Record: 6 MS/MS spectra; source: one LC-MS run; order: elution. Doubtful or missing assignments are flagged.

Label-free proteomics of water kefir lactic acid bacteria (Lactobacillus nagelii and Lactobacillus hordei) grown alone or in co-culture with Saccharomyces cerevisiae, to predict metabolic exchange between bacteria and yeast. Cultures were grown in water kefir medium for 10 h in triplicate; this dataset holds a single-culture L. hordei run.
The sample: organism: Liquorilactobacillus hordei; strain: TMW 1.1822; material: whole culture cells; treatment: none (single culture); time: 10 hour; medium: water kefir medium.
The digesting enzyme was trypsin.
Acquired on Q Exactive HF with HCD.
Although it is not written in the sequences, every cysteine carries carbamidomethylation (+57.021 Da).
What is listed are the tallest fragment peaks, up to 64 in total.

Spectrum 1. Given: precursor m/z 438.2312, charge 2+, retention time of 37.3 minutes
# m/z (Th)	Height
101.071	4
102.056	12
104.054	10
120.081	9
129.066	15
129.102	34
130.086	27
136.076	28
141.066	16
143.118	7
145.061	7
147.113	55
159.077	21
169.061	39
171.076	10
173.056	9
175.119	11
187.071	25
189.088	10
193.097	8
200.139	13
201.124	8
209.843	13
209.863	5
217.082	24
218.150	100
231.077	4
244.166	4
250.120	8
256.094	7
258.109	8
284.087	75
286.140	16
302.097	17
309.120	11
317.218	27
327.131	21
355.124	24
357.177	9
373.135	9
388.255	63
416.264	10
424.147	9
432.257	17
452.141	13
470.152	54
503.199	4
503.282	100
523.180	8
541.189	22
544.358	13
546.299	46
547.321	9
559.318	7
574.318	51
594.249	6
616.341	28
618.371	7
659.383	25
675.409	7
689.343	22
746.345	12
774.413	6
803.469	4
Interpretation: TDINGLSR 0.90
Modified residues: none
Elemental formula: C35H62N12O14
Bond coverage: 5 of 7
Peaks accounted for:
| m/z | ion |
|---|---|
| 175.119 | y(1) |
| 189.088 | a(2) |
| 217.082 | b(2) |
| 432.257 | y(4) |
| 546.299 | y(5) |
| 659.383 | y(6) |
| 774.413 | y(7) |

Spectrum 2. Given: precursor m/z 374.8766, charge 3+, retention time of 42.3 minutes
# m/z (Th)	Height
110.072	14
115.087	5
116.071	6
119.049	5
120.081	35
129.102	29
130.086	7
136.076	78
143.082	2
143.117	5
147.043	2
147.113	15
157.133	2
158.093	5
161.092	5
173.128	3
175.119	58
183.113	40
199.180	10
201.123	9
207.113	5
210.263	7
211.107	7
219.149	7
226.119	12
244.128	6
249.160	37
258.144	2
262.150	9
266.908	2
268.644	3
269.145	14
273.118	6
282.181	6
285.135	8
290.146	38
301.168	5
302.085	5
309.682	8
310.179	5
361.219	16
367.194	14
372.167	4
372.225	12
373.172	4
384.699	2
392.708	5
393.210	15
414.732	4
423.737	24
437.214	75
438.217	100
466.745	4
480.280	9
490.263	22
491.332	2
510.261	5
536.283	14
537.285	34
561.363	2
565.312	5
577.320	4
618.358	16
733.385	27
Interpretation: YIIDKEVSR 0.99
Modified residues: none
Elemental formula: C50H83N13O16
Bond coverage: 8 of 8
Peaks accounted for:
| m/z | ion |
|---|---|
| 136.076 | Imm-Y |
| 158.093 | y(1)-NH3 |
| 175.119 | y(1) |
| 249.160 | a(2) |
| 262.150 | y(2) |
| 301.168 | y(5)-NH3 2+ |
| 309.682 | y(5) 2+ |
| 361.219 | y(3) |
| 367.194 | y(6) 2+ |
| 372.225 | b(3)-H2O |
| 373.172 | int. DKE |
| 414.732 | y(7)-H2O 2+ |
| 423.737 | y(7) 2+ |
| 480.280 | y(8) 2+ |
| 490.263 | y(4) |
| 618.358 | y(5) |
| 733.385 | y(6) |

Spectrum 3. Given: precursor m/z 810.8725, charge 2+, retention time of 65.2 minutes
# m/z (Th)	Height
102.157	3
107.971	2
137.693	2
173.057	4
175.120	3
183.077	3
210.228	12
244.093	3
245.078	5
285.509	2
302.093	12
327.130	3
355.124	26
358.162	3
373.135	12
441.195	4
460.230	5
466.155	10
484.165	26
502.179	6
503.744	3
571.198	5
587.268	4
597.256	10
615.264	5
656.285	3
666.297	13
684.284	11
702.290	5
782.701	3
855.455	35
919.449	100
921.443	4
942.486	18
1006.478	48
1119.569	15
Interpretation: EAGDELSPGVNMM[+15.9949]VR 0.50; else EAGDELSPGVNM[+15.9949]MVR 0.35
Peaks accounted for under the best match:
| m/z | ion |
|---|---|
| 173.057 | int. GD |
| 175.120 | y(1) |
| 183.077 | b(2)-H2O |
| 244.093 | int. AGD |
| 245.078 | int. DE |
| 355.124 | b(4)-H2O |
| 358.162 | int. DEL |
| 373.135 | b(4) |
| 460.230 | y(8) 2+ |
| 484.165 | b(5)-H2O |
| 502.179 | b(5) |
| 503.744 | y(9) 2+ |
| 587.268 | a(6) |
| 597.256 | b(6)-H2O |
| 615.264 | b(6) |
| 666.297 | y(5) |
| 684.284 | b(7)-H2O |
| 702.290 | b(7) |
| 855.455 | y(8)-CH4SO |
| 919.449 | y(8) |
| 942.486 | y(9)-CH4SO |
| 1006.478 | y(9) |
| 1119.569 | y(10) |

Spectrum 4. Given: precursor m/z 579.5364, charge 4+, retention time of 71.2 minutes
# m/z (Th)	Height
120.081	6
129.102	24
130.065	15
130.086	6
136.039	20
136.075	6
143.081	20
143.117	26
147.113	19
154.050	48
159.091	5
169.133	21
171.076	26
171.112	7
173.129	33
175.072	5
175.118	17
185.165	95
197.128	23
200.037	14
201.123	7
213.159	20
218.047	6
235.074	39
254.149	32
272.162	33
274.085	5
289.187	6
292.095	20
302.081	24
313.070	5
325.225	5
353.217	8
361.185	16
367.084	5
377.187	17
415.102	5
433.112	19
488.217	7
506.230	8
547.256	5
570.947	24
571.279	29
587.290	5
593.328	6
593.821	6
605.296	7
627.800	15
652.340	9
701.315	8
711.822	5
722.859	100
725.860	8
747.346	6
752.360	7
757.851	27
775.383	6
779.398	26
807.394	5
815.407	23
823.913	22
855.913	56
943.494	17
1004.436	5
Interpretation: SM[+15.9949]GITVPVIM[+15.9949]HLDHGNYEAAK 0.99
Modified residues: oxidation on M2 and oxidation on M10
Elemental formula: C100H159N27O32S2
Bond coverage: 12 of 20
Peaks accounted for:
| m/z | ion |
|---|---|
| 129.102 | y(1)-H2O |
| 130.086 | y(1)-NH3 |
| 136.075 | Imm-Y |
| 147.113 | y(1) |
| 171.076 | b(2)-CH4SO |
| 201.123 | y(2)-NH3 |
| 235.074 | b(2) |
| 272.162 | y(3)-NH3 |
| 274.085 | b(3)-H2O |
| 289.187 | y(3) |
| 292.095 | b(3) |
| 488.217 | b(5)-H2O |
| 506.230 | b(5) |
| 570.947 | y(15) 3+ |
| 571.279 | y(15) 3+ isotope |
| 587.290 | b(6)-H2O |
| 605.296 | b(6) |
| 627.800 | y(11) 2+ |
| 701.315 | y(12) 2+ |
| 725.860 | y(13)-CH4SO 2+ |
| 752.360 | y(7) |
| 757.851 | y(13) 2+ |
| 807.394 | y(14) 2+ |
| 823.913 | y(15)-CH4SO 2+ |
| 855.913 | y(15) 2+ |
| 1004.436 | y(9) |

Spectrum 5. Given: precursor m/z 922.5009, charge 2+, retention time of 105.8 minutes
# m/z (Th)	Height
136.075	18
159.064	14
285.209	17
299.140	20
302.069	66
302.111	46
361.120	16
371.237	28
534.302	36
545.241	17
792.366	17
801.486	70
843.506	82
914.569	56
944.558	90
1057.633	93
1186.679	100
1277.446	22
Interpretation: LAMNDLEITPVIYPVR 0.90
Modified residues: none
Elemental formula: C84H138N20O24S
Bond coverage: 7 of 15
Peaks accounted for:
| m/z | ion |
|---|---|
| 136.075 | Imm-Y |
| 361.120 | int. MND |
| 371.237 | y(3) |
| 534.302 | y(4) |
| 545.241 | b(5) |
| 843.506 | y(7) |
| 944.558 | y(8) |
| 1057.633 | y(9) |
| 1186.679 | y(10) |

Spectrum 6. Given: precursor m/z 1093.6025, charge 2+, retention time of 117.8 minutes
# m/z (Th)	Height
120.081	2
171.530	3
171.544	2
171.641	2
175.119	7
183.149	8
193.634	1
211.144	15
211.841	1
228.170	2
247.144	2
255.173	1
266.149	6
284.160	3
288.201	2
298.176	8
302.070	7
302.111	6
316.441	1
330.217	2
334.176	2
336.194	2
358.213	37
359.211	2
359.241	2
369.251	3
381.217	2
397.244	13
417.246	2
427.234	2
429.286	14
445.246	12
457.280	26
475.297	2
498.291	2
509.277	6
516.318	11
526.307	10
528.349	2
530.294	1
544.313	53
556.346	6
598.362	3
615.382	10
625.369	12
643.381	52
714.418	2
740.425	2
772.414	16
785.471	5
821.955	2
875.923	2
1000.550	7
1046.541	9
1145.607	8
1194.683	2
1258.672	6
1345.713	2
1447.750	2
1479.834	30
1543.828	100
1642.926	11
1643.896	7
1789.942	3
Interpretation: VSPLFVPTSIVNM[+15.9949]AAGNIALR 0.99
Modified residues: oxidation on M13
Elemental formula: C98H164N26O28S
Bond coverage: 16 of 20
Peaks accounted for:
| m/z | ion |
|---|---|
| 120.081 | Imm-F |
| 175.119 | y(1) |
| 183.149 | int. PL-CO |
| 211.144 | int. PL |
| 247.144 | int. FV |
| 266.149 | b(3)-H2O |
| 284.160 | b(3) |
| 288.201 | y(2) |
| 298.176 | int. SPL |
| 358.213 | int. PLF |
| 359.241 | y(3) |
| 369.251 | a(4) |
| 397.244 | b(4) |
| 445.246 | int. SPLF |
| 457.280 | int. PLFV |
| 498.291 | int. PTSIV |
| 516.318 | a(5) |
| 526.307 | b(5)-H2O |
| 544.313 | b(5) |
| 615.382 | a(6) |
| 625.369 | b(6)-H2O |
| 643.381 | b(6) |
| 714.418 | y(7) |
| 740.425 | b(7) |
| 772.414 | y(15) 2+ |
| 785.471 | y(8) |
| 821.955 | y(16) 2+ |
| 1000.550 | y(19) 2+ |
| 1046.541 | y(10) |
| 1145.607 | y(11) |
| 1258.672 | y(12) |
| 1345.713 | y(13) |
| 1479.834 | y(15)-CH4SO |
| 1543.828 | b(15) |
| 1642.926 | y(16) |
| 1789.942 | y(17) |